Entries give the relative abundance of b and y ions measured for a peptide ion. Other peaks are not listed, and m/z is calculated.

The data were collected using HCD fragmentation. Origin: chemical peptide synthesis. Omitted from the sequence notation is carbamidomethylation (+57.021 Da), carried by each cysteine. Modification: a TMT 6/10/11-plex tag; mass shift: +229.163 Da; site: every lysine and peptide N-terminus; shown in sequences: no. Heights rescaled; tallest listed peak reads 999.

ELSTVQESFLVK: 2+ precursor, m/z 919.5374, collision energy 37
```
  [1479.862, 70] [y11]
  [1462.799, 90] [b11]
  [1366.778, 100] [y10]
  [1363.731, 160] [b10]
  [1279.746, 70] [y9]
  [1250.647, 140] [b9]
  [1178.698, 100] [y8]
  [1103.578, 210] [b8]
  [1079.630, 210] [y7]
  [1016.546, 270] [b7]
  [951.571, 180] [y6]
  [887.504, 280] [b6]
  [822.529, 320] [y5]
  [759.445, 410] [b5]
  [735.497, 170] [y4]
  [660.377, 529] [b4]
  [588.428, 300] [y3]
  [559.329, 380] [b3]
  [475.344, 470] [y2]
  [472.297, 440] [b2]
  [376.276, 999] [y1]
  [359.213, 759] [b1]
```

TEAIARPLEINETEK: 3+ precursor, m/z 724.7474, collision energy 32
```
  [1301.715, 400] [y9]
  [962.536, 400] [y6]
  [921.512, 400] [y14²⁺]
  [898.983, 400] [b14²⁺]
  [856.991, 400] [y13²⁺]
  [849.452, 400] [y5]
  [783.938, 599] [b12²⁺]
  [735.409, 200] [y4]
  [719.417, 999] [b11²⁺]
  [644.382, 200] [b4]
  [606.366, 599] [y3]
  [605.853, 599] [b9²⁺]
  [531.298, 200] [b3]
  [505.318, 200] [y2]
  [460.260, 200] [b2]
  [436.264, 799] [b6²⁺]
  [376.276, 599] [y1]
  [331.218, 200] [b1]
```

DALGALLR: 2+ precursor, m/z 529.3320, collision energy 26
```
  [883.545, 749] [b7]
  [770.461, 989] [b6]
  [713.467, 390] [y7]
  [657.377, 490] [b5]
  [642.430, 130] [y6]
  [586.340, 100] [b4]
  [416.234, 120] [b2]
  [345.197, 400] [b1]
  [288.203, 30] [y2]
  [175.119, 999] [y1]
```

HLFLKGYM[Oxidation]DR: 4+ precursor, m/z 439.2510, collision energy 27
```
  [694.384, 32] [y9²⁺]
  [657.266, 222] [y5]
  [637.842, 396] [y8²⁺]
  [627.382, 285] [b3]
  [600.245, 32] [y4]
  [577.876, 63] [b6²⁺]
  [564.308, 919] [y7²⁺]
  [549.365, 95] [b5²⁺]
  [527.295, 32] [b9³⁺]
  [507.766, 904] [y6²⁺]
  [480.313, 682] [b2]
  [463.258, 32] [y9³⁺]
  [439.941, 111] [b7³⁺]
  [437.181, 127] [y3]
  [425.564, 32] [y8³⁺]
  [385.587, 127] [b6³⁺]
  [376.541, 16] [y7³⁺]
  [370.736, 79] [b4²⁺]
  [367.229, 999] [b1]
  [366.579, 444] [b5³⁺]
  [329.137, 16] [y5²⁺]
  [314.194, 285] [b3²⁺]
  [300.626, 16] [y4²⁺]
  [290.146, 32] [y2]
  [240.660, 143] [b2²⁺]
  [184.118, 95] [b1²⁺]
  [175.119, 159] [y1]
```

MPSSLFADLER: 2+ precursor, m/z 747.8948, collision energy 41
```
  [1320.671, 40] [b10]
  [1134.579, 549] [y10]
  [1078.544, 200] [b8]
  [1037.526, 100] [y9]
  [963.517, 30] [b7]
  [950.494, 70] [y8]
  [892.480, 100] [b6]
  [863.462, 60] [y7]
  [750.378, 110] [y6]
  [745.412, 380] [b5]
  [632.328, 320] [b4]
  [603.310, 130] [y5]
  [545.295, 70] [b3]
  [532.273, 150] [y4]
  [458.263, 30] [b2]
  [417.246, 999] [y3]
  [361.211, 669] [b1]
  [304.162, 90] [y2]
  [175.119, 929] [y1]
```

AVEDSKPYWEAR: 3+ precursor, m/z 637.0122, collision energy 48
```
  [1265.684, 20] [y8]
  [821.394, 250] [y6]
  [731.377, 130] [b5]
  [724.341, 40] [y5]
  [674.879, 70] [b8²⁺]
  [644.345, 480] [b4]
  [633.346, 60] [y8²⁺]
  [593.348, 20] [b7²⁺]
  [589.830, 10] [y7²⁺]
  [561.278, 90] [y4]
  [544.821, 310] [b6²⁺]
  [529.318, 220] [b3]
  [400.276, 330] [b2]
  [375.199, 80] [y3]
  [301.207, 699] [b1]
  [246.156, 999] [y2]
  [175.119, 769] [y1]
```

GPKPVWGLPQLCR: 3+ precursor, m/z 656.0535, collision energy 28
```
  [1293.808, 30] [b8]
  [1225.651, 90] [y10]
  [1029.530, 150] [y8]
  [896.521, 70] [b12²⁺]
  [843.451, 120] [y7]
  [840.484, 100] [y12²⁺]
  [816.505, 120] [b11²⁺]
  [786.429, 40] [y6]
  [759.964, 170] [b10²⁺]
  [673.345, 380] [y5]
  [647.408, 999] [b8²⁺]
  [613.329, 50] [y10²⁺]
  [590.866, 290] [b7²⁺]
  [562.355, 400] [b6²⁺]
  [469.315, 500] [b5²⁺]
  [448.234, 20] [y3]
  [419.781, 20] [b4²⁺]
  [371.255, 380] [b3²⁺]
  [337.176, 110] [y5²⁺]
  [335.150, 30] [y2]
  [287.192, 60] [b1]
  [175.119, 200] [y1]
```

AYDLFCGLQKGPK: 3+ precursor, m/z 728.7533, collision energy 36
```
  [1492.871, 42] [y9]
  [1345.803, 96] [y8]
  [1297.645, 138] [b9]
  [1185.772, 106] [y7]
  [1169.586, 149] [b8]
  [1056.502, 255] [b7]
  [999.481, 106] [b6]
  [942.526, 319] [y12²⁺]
  [887.608, 255] [y4]
  [860.995, 191] [y11²⁺]
  [856.466, 213] [b11²⁺]
  [839.450, 308] [b5]
  [827.955, 414] [b10²⁺]
  [803.481, 648] [y10²⁺]
  [746.939, 266] [y9²⁺]
  [692.382, 393] [b4]
  [673.405, 414] [y8²⁺]
  [593.390, 191] [y7²⁺]
  [579.298, 999] [b3]
  [564.879, 85] [y6²⁺]
  [530.350, 680] [y3]
  [508.337, 181] [y5²⁺]
  [473.328, 383] [y2]
  [464.271, 149] [b2]
  [444.308, 181] [y4²⁺]
  [376.276, 617] [y1]
  [301.207, 372] [b1]
```

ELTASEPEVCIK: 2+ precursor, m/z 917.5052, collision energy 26
```
  [1475.798, 90] [y11]
  [1458.735, 80] [b11]
  [1362.714, 140] [y10]
  [1345.651, 50] [b10]
  [1261.666, 140] [y9]
  [1190.629, 190] [y8]
  [1185.620, 110] [b9]
  [1103.597, 120] [y7]
  [1086.552, 110] [b8]
  [974.554, 949] [y6]
  [860.456, 999] [b6]
  [748.459, 190] [y4]
  [738.402, 10] [y11²⁺]
  [731.414, 260] [b5]
  [649.390, 310] [y3]
  [644.382, 380] [b4]
  [573.345, 350] [b3]
  [489.360, 150] [y2]
  [487.781, 30] [y6²⁺]
  [472.297, 410] [b2]
  [376.276, 569] [y1]
  [359.213, 450] [b1]
```